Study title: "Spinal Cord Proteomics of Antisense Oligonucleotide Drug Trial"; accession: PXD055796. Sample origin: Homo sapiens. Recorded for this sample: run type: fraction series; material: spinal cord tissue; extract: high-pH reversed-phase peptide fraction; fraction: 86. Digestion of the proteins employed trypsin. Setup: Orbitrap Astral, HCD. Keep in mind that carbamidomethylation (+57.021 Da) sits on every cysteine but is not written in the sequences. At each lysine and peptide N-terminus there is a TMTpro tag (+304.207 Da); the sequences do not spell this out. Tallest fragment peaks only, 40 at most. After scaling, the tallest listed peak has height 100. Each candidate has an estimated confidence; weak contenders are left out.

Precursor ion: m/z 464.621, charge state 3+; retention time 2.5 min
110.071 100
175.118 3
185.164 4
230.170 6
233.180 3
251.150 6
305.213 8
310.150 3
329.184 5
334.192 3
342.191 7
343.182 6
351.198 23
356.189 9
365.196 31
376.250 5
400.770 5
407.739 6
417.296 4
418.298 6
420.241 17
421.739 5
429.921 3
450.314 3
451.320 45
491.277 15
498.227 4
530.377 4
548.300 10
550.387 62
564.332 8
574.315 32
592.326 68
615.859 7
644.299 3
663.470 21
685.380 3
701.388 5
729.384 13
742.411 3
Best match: DATHLVK, confident
PTMs: only the fixed ones
Molecular formula: C50[13C]14H108N12[15N]4O17
Monoisotopic mass: 1390.8429 Da
Matched intensity: 79%
Species: Homo sapiens
Assignments:
| m/z | ion |
|---|---|
| 110.071 | immonium H |
| 251.150 | internal HL |
| 305.213 | tag ion |
| 310.150 | internal ATH |
| 356.189 | b4-H2O++ |
| 365.196 | b4++ |
| 400.770 | y4++ |
| 420.241 | b1 |
| 421.739 | b5++ |
| 451.320 | y1 |
| 491.277 | b2 |
| 550.387 | y2 |
| 564.332 | a3 |
| 574.315 | b3-H2O |
| 592.326 | b3 |
| 663.470 | y3 |
| 701.388 | a4 |
| 729.384 | b4 |